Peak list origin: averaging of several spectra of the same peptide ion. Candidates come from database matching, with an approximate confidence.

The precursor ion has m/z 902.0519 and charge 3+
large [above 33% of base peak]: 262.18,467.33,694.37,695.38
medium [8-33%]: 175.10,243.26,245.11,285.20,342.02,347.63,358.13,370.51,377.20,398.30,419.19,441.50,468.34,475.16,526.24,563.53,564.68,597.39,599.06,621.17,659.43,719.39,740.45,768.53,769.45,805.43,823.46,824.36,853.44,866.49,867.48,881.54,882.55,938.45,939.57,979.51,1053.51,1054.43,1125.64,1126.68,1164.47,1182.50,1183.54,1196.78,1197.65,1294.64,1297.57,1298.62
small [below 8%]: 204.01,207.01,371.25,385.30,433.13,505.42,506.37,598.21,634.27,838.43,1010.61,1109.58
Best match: RQLS[Phospho]PGFLEDALDEDDEPGYDSR (99%)
Modifications: phosphorylation on S4 | Chemical formula: C111H167N30O47P | Monoisotopic mass: 2703.1337 Da | Order taken from the database: R1-Q2, S4-G6, E9-A11, G19-Y20
Interpreted peaks: y1 = 175.10; y2 = 262.18; y3 = 377.20; y5 = 597.39; y6 = 694.37; y7 = 823.46; y8 = 938.45; y9 = 1053.51; y10 = 1182.50; y11 = 1297.57; b2 = 285.20; b3 = 398.30; b6 = 719.39; b7 = 866.49; b8 = 979.51; b11 = 1294.64; y7-H2O = 805.43; b4-H3PO4 = 467.33; b7-H3PO4 = 768.53; b8-H3PO4 = 881.54; b8-H3PO4²⁺ = 441.50; b9-H3PO4 = 1010.61; b10-H3PO4 = 1125.64; b10-H3PO4²⁺ = 563.53; b11-H3PO4²⁺ = 599.06; a5 = 634.27; a7 = 838.43; y10-H2O or b20²⁺ = 1164.47; b4-H3PO4 isotope = 468.34; y5 isotope = 598.21; y6 isotope = 695.38; b7-H3PO4 isotope = 769.45; y7 isotope = 824.36; b7 isotope = 867.48; y8 isotope = 939.57; b10-H3PO4 isotope = 1126.68; y10 isotope = 1183.54; y11 isotope = 1298.62

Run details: The sample is from Zea mays. Fragmentation used: HCD. Fragment m/z values are accurate only to about 0.5.